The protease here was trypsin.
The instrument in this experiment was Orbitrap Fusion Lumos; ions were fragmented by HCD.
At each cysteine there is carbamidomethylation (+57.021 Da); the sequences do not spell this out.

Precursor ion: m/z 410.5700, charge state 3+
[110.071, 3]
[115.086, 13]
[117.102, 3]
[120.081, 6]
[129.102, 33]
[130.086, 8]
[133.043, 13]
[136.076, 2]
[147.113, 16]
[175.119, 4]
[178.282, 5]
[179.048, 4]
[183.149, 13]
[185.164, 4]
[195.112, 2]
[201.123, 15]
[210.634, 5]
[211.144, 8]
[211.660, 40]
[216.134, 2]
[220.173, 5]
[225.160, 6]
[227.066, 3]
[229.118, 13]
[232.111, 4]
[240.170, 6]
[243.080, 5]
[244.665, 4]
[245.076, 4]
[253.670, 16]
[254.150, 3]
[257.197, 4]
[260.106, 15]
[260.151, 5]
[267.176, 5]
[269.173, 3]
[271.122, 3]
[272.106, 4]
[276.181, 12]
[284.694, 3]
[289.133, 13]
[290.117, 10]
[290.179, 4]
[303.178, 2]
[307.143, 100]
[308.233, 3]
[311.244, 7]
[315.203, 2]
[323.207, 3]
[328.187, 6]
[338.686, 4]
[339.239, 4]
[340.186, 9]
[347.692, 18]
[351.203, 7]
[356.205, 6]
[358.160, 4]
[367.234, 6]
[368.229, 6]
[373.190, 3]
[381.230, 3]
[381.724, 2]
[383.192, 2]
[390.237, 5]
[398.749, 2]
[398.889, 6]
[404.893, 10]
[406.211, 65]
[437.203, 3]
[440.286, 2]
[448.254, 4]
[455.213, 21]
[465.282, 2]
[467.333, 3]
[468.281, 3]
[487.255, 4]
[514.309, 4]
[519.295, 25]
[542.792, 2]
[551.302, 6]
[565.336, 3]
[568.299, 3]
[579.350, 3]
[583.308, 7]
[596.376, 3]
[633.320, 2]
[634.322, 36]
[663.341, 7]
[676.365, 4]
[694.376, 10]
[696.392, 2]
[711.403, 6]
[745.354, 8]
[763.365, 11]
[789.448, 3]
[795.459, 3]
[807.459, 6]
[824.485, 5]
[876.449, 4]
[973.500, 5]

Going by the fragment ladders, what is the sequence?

A neutral mass of 1228.688 Da follows from the precursor at m/z 410.5700 with charge 3+.

y ions, from the C-terminus, starting at water plus a proton (19.018):
y1 147.113: +128.095 = K
y2 307.143: +160.030 = C(+57.02)
y3 406.211: +99.068 = V
y4 519.295: +113.084 = L/I
y5 634.322: +115.027 = D
y6 763.365: +129.043 = E
y7 876.449: +113.084 = L/I
y8 973.500: +97.051 = P
From the final y ion to the whole peptide (MH+): 256.20 = maybe K + K

b series from the N-terminal end, starting value H+ (1.007):
b2 257.197: +256.190 = maybe K + K
b4 467.333: +210.136 = possibly L/I + P
b5 596.376: +129.043 = E
b6 711.403: +115.027 = D
b7 824.485: +113.082 = L/I
Subtracting water and the last b ion from MH+: 387.20 = a gap, left open

Together the steps give <256.190>PLEDLVCK, with each open stretch written as its mass. Leu and Ile weigh the same, so both are written L.

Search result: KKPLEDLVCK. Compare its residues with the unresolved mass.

Gap 256.190 -> KK (256.190)
Calculated mass 1228.685 Da; observed 1228.688 Da.

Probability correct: 99%
Assigned peaks:
| m/z | ion |
|---|---|
| 129.102 | b2^2 |
| 130.086 | y1-NH3 |
| 133.043 | C(cam) immonium |
| 147.113 | y1 |
| 183.149 | int. PL-CO |
| 201.123 | int. DL-CO |
| 211.144 | int. PL |
| 227.066 | int. ED-H2O |
| 229.118 | int. DL |
| 232.111 | int. VC-CO |
| 240.170 | b2-NH3 |
| 245.076 | int. ED |
| 257.197 | b2 |
| 260.106 | int. VC |
| 260.151 | y4^2 |
| 289.133 | y2-H2O |
| 290.117 | y2-NH3 |
| 290.179 | b5-NH3^2 |
| 307.143 | y2 |
| 328.187 | int. DLV |
| 339.239 | int. KPL |
| 340.186 | int. PLE |
| 347.692 | b6-NH3^2 |
| 356.205 | b6^2 |
| 358.160 | int. LED |
| 373.190 | int. LVC |
| 404.893 | precursor-NH3^3 |
| 406.211 | y3 |
| 455.213 | int. PLED |
| 467.333 | b4 |
| 468.281 | int. KPLE |
| 487.255 | y8^2 |
| 519.295 | y4 |
| 542.792 | y9-NH3^2 |
| 551.302 | y9^2 |
| 568.299 | int. PLEDL |
| 579.350 | b5-NH3 |
| 596.376 | b5 |
| 634.322 | y5 |
| 694.376 | b6-NH3 |
| 711.403 | b6 |
| 745.354 | y6-H2O |
| 763.365 | y6 |
| 807.459 | b7-NH3 |
| 824.485 | b7 |
| 876.449 | y7 |
| 973.500 | y8 |